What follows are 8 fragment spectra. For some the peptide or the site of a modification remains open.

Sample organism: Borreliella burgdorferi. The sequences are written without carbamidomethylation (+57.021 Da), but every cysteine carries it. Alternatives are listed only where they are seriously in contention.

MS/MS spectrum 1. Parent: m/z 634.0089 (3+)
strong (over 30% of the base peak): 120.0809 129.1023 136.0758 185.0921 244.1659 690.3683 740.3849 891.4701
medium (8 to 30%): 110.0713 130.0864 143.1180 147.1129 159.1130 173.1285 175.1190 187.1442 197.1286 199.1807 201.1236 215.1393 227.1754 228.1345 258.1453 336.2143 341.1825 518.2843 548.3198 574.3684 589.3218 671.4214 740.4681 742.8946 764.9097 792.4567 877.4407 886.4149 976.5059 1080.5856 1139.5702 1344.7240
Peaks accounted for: -
Proposed sequence: none found
Measured neutral mass: 1899.005 Da

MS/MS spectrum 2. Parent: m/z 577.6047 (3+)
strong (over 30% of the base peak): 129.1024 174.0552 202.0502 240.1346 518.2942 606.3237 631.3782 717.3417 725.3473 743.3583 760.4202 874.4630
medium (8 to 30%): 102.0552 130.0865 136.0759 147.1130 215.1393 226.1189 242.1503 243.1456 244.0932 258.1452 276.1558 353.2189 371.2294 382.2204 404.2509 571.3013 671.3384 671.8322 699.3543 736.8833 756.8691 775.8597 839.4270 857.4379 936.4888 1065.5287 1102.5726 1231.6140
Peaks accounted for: -
Proposed sequence: not identified
Measured neutral mass: 1729.792 Da

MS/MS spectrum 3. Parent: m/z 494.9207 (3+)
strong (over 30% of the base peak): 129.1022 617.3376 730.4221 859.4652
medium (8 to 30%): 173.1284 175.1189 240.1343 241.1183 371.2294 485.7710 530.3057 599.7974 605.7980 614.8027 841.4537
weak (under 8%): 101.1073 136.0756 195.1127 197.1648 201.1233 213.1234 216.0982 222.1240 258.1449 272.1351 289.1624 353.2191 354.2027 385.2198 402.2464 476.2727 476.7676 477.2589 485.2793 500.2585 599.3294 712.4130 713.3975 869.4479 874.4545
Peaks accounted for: -
Proposed sequence: not identified
Measured neutral mass: 1481.740 Da

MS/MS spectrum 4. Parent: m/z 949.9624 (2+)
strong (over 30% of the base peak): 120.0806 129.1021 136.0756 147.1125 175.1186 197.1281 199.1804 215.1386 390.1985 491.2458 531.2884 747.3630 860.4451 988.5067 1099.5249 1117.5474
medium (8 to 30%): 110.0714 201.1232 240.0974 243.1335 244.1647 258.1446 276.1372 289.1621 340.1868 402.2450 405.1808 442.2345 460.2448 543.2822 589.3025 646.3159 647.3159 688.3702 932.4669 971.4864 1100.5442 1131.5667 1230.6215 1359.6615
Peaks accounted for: -
Proposed sequence: unknown
Measured neutral mass: 1897.910 Da

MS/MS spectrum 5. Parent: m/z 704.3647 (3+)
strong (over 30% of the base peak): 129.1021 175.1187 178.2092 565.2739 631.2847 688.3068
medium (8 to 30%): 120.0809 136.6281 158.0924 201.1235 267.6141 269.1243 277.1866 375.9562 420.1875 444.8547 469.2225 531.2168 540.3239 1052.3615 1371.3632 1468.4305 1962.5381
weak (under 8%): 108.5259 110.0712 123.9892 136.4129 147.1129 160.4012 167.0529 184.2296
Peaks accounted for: -
Proposed sequence: unidentified
Measured neutral mass: 2110.072 Da

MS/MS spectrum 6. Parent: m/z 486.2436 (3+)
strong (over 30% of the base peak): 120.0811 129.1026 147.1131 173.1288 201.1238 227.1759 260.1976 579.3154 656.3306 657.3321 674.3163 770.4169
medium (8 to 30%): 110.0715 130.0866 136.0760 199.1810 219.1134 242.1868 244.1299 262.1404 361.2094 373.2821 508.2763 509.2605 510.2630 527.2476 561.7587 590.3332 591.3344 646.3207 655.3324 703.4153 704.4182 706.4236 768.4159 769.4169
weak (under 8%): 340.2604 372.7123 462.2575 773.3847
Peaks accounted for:
ion	m/z
y1	147.1131
y2	260.1976
y3	373.2821
b2	242.1868
y1-H2O	129.1026
y1-NH3	130.0866
imm(Y)	136.0760
Proposed sequence: KLNY[+79.9663]NENQILK - 0.99
Modifications: phosphorylation on Y4
Mass error: -2.3 ppm
Bonds covered: 4 of 10
Measured neutral mass: 1455.709 Da

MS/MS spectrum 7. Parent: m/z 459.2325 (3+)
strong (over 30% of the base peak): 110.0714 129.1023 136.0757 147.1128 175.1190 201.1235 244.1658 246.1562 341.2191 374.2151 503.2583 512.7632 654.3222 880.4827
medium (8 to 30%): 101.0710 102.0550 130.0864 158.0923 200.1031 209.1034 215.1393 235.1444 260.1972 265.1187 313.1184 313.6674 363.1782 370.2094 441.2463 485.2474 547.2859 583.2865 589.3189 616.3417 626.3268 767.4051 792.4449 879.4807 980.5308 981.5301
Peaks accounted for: -
Proposed sequence: no peptide assigned
Measured neutral mass: 1374.676 Da

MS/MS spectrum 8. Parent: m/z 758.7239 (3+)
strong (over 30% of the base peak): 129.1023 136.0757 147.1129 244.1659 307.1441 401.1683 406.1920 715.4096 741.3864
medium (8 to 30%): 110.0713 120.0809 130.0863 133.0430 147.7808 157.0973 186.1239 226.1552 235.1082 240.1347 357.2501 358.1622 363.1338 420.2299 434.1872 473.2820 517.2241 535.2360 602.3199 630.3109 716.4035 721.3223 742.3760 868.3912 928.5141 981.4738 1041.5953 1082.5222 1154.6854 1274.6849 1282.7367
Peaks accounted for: -
Proposed sequence: no confident match
Measured neutral mass: 2273.150 Da